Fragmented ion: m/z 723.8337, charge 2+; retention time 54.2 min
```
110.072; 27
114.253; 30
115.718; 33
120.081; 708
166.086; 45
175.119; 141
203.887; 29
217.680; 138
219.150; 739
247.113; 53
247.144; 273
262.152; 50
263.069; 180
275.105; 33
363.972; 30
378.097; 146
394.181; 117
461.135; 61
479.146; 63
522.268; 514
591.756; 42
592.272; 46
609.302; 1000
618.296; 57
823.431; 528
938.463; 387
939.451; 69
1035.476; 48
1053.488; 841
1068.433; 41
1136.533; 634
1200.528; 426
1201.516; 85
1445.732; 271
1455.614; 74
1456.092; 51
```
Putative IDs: {"FVM[Oxidation]DDTISPYSR": 0.99}
Formula: C63H95N15O22S
Precursor mass error: +2.2 ppm
Share of listed intensity explained: 79%
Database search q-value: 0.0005
Protein: Sphingolipid delta(4)-desaturase DES1 (DEGS1, O15121)
Precursor neutral mass: 1445.653 Da
Residues whose order the peaks leave open: F1-V2, T6-I7, P9-Y10
Ion assignments:
```
110.072; 27 (?)
114.253; 30 (?)
115.718; 33 (?)
120.081; 708 (immonium F)
166.086; 45 (?)
175.119; 141 (y1)
203.887; 29 (?)
217.680; 138 (?)
219.150; 739 (a2)
247.113; 53 (int(VM[Oxidation]))
247.144; 273 (b2)
262.152; 50 (y2)
263.069; 180 (int(M[Oxidation]D))
275.105; 33 (?)
363.972; 30 (?)
378.097; 146 (int(M[Oxidation]DD))
394.181; 117 (b3)
461.135; 61 (?)
479.146; 63 (int(M[Oxidation]DDT))
522.268; 514 (y4)
591.756; 42 (y10-H2O 2+)
592.272; 46 (y5-NH3)
609.302; 1000 (y5)
618.296; 57 (?)
823.431; 528 (y7)
938.463; 387 (y8)
939.451; 69 (?)
1035.476; 48 (y9-H2O)
1053.488; 841 (y9)
1068.433; 41 (?)
1136.533; 634 (?)
1200.528; 426 (y10)
1201.516; 85 (?)
1445.732; 271 (?)
1455.614; 74 (?)
1456.092; 51 (?)
```

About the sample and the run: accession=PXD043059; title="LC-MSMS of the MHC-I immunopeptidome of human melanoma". The material is from Homo sapiens. The sample: extract: MHC class I immunoprecipitated peptides. No protease was added before measurement. Instrument | orbitrap.